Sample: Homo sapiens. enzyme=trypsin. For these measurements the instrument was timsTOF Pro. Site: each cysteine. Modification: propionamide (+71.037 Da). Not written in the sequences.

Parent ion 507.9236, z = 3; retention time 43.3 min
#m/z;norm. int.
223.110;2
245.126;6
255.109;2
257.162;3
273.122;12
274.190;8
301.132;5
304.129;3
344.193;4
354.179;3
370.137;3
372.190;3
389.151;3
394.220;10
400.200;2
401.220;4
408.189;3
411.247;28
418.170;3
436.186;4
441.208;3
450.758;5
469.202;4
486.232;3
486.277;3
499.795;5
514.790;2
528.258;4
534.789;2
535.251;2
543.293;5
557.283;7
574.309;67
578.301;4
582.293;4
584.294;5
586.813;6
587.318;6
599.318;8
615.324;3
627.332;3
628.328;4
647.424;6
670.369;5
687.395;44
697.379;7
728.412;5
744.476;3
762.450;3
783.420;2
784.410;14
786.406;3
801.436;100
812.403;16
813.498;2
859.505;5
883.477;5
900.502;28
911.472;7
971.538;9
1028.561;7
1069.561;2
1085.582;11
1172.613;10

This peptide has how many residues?
Residues: 14.

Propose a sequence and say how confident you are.
DAYSGGAVNLYHVR
Estimated probability: 0.99

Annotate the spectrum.
y_6 801.44, y_4 574.31, y_5 687.40, y_3 411.25, y_7 900.50, y_6-NH3 784.41, SGGA internal 273.12, y_10 1085.58, y_11 1172.61, y_3-NH3 394.22, y_8 971.54, y_2 274.19, y_9 1028.56, y_4-NH3 557.28, y_11(2+) M+1 587.32, y_11(2+) 586.81, y_10(2+) 543.29, y_7(2+) 450.76, y_7-NH3 883.48, YH internal 301.13, y_5-NH3 670.37, NLYH internal 528.26, y_11-NH3(2+) 578.30, y_6(2+) 401.22, y_8(2+) 486.28, y_2-NH3 257.16, YHV internal 400.20, y_10-NH3(2+) 534.79, y_9(2+) 514.79

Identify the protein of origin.
Proteasome subunit beta type-5 (PSMB5, P28074), residues 226 to 239.

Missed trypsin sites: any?
Missed sites: 0.